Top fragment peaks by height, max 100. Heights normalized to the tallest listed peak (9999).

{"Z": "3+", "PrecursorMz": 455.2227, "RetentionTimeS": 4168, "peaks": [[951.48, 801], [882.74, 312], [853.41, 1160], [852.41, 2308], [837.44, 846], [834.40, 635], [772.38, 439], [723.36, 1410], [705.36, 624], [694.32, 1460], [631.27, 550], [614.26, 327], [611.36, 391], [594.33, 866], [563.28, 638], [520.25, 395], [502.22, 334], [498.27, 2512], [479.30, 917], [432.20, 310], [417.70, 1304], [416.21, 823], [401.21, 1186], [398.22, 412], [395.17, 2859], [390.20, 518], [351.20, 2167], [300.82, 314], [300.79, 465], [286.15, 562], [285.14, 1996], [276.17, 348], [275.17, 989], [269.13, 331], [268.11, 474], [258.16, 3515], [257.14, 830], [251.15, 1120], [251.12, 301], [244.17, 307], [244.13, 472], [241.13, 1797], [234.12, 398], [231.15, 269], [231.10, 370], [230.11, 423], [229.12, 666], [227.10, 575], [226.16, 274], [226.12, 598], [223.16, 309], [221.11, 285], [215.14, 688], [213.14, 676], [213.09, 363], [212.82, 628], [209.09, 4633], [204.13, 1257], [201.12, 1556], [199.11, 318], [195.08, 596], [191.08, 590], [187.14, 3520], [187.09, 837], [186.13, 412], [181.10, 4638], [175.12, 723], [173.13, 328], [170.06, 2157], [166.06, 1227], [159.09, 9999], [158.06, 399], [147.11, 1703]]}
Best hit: EPWVEEDKFGK (confidence 0.99)
Calculated mass: 1362.6456 Da | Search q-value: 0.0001 | Source protein: 4-hydroxyphenylpyruvate dioxygenase (Hpd, P32755) | Position in protein: 120-130 | Taxon: Rattus norvegicus
Fragment assignments: 159.09 (Imm-W); 209.09 (b2-H2O); 395.17 (b3-H2O); 852.41 (y7); 351.20 (y3); 147.11 (y1); 723.36 (y6); 417.70 (y7-H2O^2+); 204.13 (y2); 479.30 (y4); 594.33 (y5); 951.48 (y8); 834.40 (y7-H2O); 705.36 (y6-H2O); 227.10 (b2); 199.11 (a2)
Probably co-isolated: IHFKPELPPER, 3+, precursor 454.92. Ions: 175.12 (y1); 251.15 (b2); 398.22 (b3); 401.21 (y3); 498.27 (y4); 611.36 (y5); 837.44 (y7)

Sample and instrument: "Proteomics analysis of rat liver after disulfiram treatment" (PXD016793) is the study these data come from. Derived from Rattus norvegicus. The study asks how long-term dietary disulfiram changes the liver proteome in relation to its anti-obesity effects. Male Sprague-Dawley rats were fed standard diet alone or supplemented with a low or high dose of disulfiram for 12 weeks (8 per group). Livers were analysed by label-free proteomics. Digest: trypsin. Data were collected with HCD fragmentation on Q Exactive.